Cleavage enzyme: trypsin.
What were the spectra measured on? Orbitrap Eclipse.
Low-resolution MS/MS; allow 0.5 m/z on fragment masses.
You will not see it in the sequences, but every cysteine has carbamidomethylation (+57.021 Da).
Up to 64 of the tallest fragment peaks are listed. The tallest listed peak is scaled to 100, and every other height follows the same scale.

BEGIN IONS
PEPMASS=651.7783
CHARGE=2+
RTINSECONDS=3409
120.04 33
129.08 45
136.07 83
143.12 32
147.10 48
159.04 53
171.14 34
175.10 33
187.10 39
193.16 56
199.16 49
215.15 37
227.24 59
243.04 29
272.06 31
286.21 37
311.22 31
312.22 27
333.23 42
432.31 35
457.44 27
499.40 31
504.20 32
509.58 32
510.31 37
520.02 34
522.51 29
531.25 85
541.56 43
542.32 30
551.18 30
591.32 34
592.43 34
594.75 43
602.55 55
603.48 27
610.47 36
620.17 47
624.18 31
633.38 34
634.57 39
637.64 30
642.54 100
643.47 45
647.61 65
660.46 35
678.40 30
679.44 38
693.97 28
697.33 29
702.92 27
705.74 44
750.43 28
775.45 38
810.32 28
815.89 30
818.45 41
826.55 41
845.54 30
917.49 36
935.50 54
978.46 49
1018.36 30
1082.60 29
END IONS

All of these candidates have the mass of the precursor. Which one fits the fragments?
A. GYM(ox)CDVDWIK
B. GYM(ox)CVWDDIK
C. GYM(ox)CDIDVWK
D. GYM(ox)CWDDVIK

C, that is, GYM(ox)CDIDVWK.

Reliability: 0.99
Identified fragments: imm(Y) (136.07) | a2 (193.16) | y7 (935.50) | imm(W) (159.04) | y1 (147.10) | y2 (333.23) | y6 (775.45) | y5 (660.46) | y3 (432.31) | y8 (1082.60)